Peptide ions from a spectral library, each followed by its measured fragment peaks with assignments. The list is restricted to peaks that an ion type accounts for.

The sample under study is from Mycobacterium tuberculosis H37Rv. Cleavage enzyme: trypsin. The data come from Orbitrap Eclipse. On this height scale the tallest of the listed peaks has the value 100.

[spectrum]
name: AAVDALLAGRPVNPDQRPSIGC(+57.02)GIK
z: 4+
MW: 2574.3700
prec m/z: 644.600
#	m/e	abundance [%]	ion
1	115.086	17	a2
2	129.102	6	y1-H2O
3	130.086	7	y1-NH3
4	143.081	17	b2
5	143.117	5	internal AV-CO
6	147.113	10	y1
7	171.112	2	internal AV
8	187.071	4	internal DA
9	187.108	3	internal VD-CO
10	197.128	6	internal PV
11	215.103	10	internal VD
12	242.150	5	b3
13	285.167	3	internal QR
14	286.140	15	internal AVD
15	300.156	5	internal DAL
16	317.216	4	y3
17	357.178	9	b4
18	399.223	4	internal VDAL
19	413.238	3	internal DALL
20	428.215	6	b5
21	549.296	7	y10-H2O²⁺
22	558.304	100	y10²⁺
23	617.660	20	y17³⁺
24	641.339	34	y18³⁺
25	664.345	6	y12²⁺
26	679.034	52	y19³⁺
27	716.729	34	y20³⁺
28	740.409	46	y21³⁺
29	778.751	94	y22³⁺
30	811.773	42	y23³⁺
31	812.108	70	y23³⁺ M+1
32	819.424	8	y15²⁺
33	819.926	9	y15²⁺ M+1
34	831.437	8	y8
35	835.449	8	y24³⁺
36	888.957	8	y16-NH3²⁺
37	952.994	5	y18-NH3²⁺
38	961.502	7	y18²⁺
39	1018.048	6	y19²⁺
40	1018.548	8	y19²⁺ M+1
Confidence: 99%

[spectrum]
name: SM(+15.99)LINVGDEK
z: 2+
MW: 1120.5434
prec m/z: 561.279
#	m/e	abundance [%]	ion
1	129.102	17	y1-H2O
2	130.086	6	y1-NH3
3	147.113	16	y1
4	171.076	45	b2-CH4SO
5	235.075	73	b2
6	258.145	22	y2-H2O
7	276.156	23	y2
8	284.161	9	b3-CH4SO
9	348.159	46	b3
10	448.205	43	y4
11	529.280	23	precursor-CH4SO²⁺
12	547.273	25	y5
13	644.292	13	y6-NH3
14	661.318	74	y6
15	774.400	60	y7
16	887.484	100	y8
Confidence: 99%

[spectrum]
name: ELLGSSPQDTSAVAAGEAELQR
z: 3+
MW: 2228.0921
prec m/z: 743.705
#	m/e	abundance [%]	ion
1	129.066	5	internal AG
2	171.112	8	internal LG
3	175.119	14	y1
4	200.102	7	internal AAG
5	215.139	21	a2
6	225.124	7	b2-H2O
7	243.134	21	b2
8	303.177	8	y2
9	338.208	9	b3-H2O
10	341.147	11	internal PQD
11	416.262	12	y3
12	545.303	12	y4
13	616.341	32	y5
14	802.406	100	y7
15	873.441	57	y8
16	927.451	10	b9
17	944.479	77	y9
18	1010.484	7	b10-H2O
19	1043.539	19	y10
20	1097.508	9	b11-H2O
21	1114.571	10	y11
22	1168.548	12	b12-H2O
23	1186.567	16	b12
24	1201.615	7	y12
Confidence: 99%